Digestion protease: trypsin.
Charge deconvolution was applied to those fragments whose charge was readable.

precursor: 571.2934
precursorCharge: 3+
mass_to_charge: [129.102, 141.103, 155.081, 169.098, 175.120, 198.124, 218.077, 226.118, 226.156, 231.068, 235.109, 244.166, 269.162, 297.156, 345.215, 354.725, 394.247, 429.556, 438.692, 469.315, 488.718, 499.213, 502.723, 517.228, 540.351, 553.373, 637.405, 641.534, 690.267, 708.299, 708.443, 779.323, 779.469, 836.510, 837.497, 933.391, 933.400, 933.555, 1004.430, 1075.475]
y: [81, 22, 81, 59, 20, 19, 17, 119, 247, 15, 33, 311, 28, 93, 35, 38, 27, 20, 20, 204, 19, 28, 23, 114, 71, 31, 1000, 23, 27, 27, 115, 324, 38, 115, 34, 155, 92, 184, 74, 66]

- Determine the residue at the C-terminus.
  Lysine [K].

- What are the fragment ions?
  244.166,y2
469.315,y4
540.351,y5
637.405,y6
708.443,y7
354.725,y7++
933.555,y10
779.323,b7
438.692,b8++
933.391,b9
1004.430,b10
502.723,b10++
1075.475,b11
129.102,y1-H2O
226.156,y2-H2O
235.109,a2
141.103,internal-AP-CO
155.081,internal-PG
169.098,internal-AP
226.118,internal-APG
297.156,internal-APGA
394.247,internal-PAPK

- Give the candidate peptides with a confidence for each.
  {"DFKDDSAPGAAPAPKPK": "confident"}

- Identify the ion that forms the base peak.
  The peak at m/z 637.405 belongs to y6, i.e. the last 6 residues (PAPKPK), charge 1+.

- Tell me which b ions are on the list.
  b7, b8, b9, b10 and b11.

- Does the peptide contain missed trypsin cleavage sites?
  1 found, after K3.

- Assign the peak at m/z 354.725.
  The peak at m/z 354.725 is assigned to y7++, which represents the last 7 residues (APAPKPK), charge 2+.